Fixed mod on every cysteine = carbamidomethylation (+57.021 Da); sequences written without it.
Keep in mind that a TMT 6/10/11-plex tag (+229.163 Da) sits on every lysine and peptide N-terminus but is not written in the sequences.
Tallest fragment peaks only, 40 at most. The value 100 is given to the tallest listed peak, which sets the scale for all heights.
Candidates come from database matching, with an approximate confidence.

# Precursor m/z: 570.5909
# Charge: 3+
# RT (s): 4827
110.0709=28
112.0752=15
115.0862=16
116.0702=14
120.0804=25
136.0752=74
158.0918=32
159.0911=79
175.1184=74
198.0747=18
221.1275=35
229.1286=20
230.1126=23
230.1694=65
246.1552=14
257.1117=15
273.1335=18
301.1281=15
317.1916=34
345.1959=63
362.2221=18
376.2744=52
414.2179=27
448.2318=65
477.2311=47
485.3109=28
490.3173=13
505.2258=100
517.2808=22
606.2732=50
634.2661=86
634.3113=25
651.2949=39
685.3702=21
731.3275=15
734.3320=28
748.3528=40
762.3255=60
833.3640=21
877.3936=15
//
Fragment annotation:
* 175.12 = y1
* 246.16 = y2
* 317.19 = y3
* 448.23 = y4
* 634.31 = y5
* 748.35 = y6
* 877.39 = y7
* 345.20 = b1
* 505.23 = b2
* 634.27 = b3
* 762.33 = b4
* 833.36 = b5
* 158.09 = y1-NH3
* 229.13 = y2-NH3
* 731.33 = y6-NH3
* 477.23 = a2
* 606.27 = a3
* 734.33 = a4
* 273.13 = int(NW-CO)
* 301.13 = int(NW)
* 159.09 = imm W
* 230.17 = whole tag
Top hit: DCEQAENWMAAR [0.99]
Mods: only the fixed ones | Monoisotopic mass: 1708.7500 Da | Error: +0.5 ppm | Intensity explained: 67% | Cleavages seen: 11 of 11 | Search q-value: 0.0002 | From protein: Spectrin alpha chain, non-erythrocytic 1 (SPTAN1, Q13813) | Precursor neutral mass: 1708.751 Da | Order not shown by the fragments: none

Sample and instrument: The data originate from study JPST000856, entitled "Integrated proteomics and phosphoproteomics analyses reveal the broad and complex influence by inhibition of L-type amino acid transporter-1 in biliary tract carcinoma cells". The sample was sourced from Homo sapiens. Recorded for this sample: strain: KKU-100; material: biliary tract cancer cells; extract: whole proteome. The protease here was trypsin. Spectrometer: Q Exactive.